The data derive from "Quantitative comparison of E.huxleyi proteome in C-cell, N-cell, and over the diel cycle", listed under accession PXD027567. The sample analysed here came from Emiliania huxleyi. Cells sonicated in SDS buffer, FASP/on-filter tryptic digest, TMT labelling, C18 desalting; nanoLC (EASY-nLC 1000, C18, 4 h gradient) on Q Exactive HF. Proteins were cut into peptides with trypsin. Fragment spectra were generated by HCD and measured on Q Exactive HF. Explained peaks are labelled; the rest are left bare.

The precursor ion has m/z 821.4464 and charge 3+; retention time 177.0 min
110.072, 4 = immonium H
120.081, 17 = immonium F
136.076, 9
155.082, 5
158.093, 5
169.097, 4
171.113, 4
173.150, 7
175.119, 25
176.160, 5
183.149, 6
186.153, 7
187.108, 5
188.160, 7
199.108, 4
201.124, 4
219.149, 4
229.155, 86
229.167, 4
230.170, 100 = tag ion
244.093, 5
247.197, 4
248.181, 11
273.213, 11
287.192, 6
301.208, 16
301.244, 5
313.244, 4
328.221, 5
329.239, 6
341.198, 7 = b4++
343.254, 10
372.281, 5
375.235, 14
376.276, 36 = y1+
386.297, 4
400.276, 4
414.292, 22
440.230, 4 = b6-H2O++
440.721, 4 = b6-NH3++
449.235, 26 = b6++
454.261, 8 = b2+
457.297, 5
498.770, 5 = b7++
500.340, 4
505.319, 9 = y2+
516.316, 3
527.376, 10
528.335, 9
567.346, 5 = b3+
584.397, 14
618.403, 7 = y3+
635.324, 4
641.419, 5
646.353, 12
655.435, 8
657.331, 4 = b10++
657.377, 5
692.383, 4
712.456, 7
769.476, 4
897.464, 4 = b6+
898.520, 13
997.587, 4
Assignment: [+229.1629]-SHLNTDVTTDAVFVDLEK[+229.1629]
Probability correct: 99%
Lower-ranked matches: -
Elemental formula: C103[13C]8H178N24[15N]2O36
Monoisotopic mass: 2461.3106 Da
Precursor mass error: +2.7 ppm
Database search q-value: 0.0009